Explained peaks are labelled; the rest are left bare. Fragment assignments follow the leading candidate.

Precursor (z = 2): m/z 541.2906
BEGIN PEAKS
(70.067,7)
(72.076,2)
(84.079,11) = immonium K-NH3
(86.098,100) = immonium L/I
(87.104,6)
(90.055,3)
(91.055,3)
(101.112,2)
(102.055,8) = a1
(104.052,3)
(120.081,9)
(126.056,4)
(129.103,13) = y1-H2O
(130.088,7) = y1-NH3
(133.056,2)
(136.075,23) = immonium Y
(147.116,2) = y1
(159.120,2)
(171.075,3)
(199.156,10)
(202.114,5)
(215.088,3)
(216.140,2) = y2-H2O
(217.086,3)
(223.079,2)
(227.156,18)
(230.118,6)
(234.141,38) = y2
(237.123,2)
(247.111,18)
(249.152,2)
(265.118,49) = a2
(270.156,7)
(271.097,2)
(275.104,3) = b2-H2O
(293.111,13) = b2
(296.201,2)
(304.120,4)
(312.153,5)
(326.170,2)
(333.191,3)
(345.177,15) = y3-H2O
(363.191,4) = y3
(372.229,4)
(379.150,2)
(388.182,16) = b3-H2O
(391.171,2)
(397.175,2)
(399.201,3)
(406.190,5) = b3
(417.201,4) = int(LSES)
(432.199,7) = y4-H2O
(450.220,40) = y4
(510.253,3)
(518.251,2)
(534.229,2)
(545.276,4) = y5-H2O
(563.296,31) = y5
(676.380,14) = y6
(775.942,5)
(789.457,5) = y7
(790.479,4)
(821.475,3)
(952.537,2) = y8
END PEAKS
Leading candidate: EYLLLSESK
Confidence: 0.99
Lower-ranked matches: none close
Chemical formula: C49H80N10O17 | Error: -3.4 ppm | Bonds covered: 8 of 8 | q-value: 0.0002 | Neutral mass: 1080.567 Da | Residues whose order the peaks leave open: none

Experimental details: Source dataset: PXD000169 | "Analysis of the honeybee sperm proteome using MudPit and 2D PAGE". The biological source of the sample is Apis mellifera. Enzyme used for proteolysis: trypsin.